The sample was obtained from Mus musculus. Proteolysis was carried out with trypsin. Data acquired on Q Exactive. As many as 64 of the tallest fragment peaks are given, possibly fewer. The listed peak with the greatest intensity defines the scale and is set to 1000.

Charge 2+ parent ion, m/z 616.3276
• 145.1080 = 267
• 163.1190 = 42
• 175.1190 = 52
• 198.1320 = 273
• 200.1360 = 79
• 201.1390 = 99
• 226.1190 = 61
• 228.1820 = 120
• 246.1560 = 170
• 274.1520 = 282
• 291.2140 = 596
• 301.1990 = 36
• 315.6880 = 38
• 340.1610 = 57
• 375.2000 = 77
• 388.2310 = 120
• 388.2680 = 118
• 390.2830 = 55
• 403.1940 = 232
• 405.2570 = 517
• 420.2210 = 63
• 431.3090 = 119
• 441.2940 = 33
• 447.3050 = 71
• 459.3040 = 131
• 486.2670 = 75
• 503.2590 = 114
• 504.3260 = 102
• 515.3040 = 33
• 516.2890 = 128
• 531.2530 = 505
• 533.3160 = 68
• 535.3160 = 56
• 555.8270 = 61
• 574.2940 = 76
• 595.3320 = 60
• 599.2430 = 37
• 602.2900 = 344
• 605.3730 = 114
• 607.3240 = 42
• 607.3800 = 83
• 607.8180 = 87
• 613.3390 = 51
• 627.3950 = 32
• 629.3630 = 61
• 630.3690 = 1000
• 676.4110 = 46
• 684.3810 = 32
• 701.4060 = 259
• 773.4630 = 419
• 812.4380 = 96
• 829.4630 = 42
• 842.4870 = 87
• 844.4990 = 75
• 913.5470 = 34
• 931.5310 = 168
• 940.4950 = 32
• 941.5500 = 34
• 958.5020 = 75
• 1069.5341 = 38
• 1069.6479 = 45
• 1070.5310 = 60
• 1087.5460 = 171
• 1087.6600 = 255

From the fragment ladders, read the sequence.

The neutral mass of the precursor (m/z 616.3276, 2+) is 1230.641 Da.

y-ion series, C-terminus onward, starting at 19.018 (water plus a proton):
y1 291.2140: +272.1962 = K(+144.10)
y2 405.2570: +114.0430 = N
y3 533.3160: +128.0590 = Q
y4 630.3690: +97.0530 = P
y5 701.4060: +71.0370 = A
y6 829.4630: +128.0570 = Q
y7 958.5020: +129.0390 = E
From the last y ion to the whole peptide (MH+): 273.15 = E with the terminal +144.10

Reading from the N-terminal end, the b series starts at a proton (1.007):
b1 274.1520: +273.1447 = E with the terminal +144.10
b2 403.1940: +129.0420 = E
b3 531.2530: +128.0590 = Q
b4 602.2900: +71.0370 = A

The peptide comes out as (itraq4)-EEQAPQNK(itraq4), calculated mass 1230.645 Da.

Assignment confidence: 99%
Matched peaks:
145.1080  tag ion
226.1190  internal PQ
246.1560  a1
274.1520  b1
291.2140  y1
315.6880  y4^2+
340.1610  internal PQN
375.2000  a2
388.2310  y2-NH3
403.1940  b2
405.2570  y2
503.2590  a3
515.3040  y3-H2O
516.2890  y3-NH3
531.2530  b3
533.3160  y3
574.2940  a4
602.2900  b4
607.3240  prec-H2O^2+
607.8180  prec-NH3^2+
613.3390  y4-NH3
630.3690  y4
684.3810  y5-NH3
701.4060  y5
812.4380  y6-NH3
829.4630  y6
940.4950  y7-H2O
958.5020  y7